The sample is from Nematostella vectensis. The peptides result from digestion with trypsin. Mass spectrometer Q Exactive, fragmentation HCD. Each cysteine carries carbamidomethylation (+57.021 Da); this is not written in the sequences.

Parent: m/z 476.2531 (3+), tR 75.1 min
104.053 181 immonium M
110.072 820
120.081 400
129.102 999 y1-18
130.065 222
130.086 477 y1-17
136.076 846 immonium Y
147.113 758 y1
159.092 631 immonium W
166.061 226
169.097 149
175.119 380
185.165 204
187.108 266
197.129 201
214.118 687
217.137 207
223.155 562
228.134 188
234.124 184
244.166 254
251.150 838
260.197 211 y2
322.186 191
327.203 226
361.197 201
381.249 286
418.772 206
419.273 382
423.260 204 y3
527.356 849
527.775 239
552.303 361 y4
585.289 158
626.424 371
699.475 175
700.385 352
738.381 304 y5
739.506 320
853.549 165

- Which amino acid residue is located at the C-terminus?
  Lysine, symbol K.

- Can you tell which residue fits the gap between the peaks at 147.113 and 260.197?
  That is a gap of 113.084, so it matches leucine or isoleucine (L/I) (residue mass 113.084).

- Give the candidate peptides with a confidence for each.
  KMLAGSTWEYLK - 99%

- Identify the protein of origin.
  ADF-H domain-containing protein (NEMVEDRAFT_v1g236760, A7RYS8), residues 116 to 127.

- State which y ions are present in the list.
  y1, y2, y3, y4 and y5.

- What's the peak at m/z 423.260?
  m/z 423.260, ion y3, the last 3 residues (YLK), charge 1+.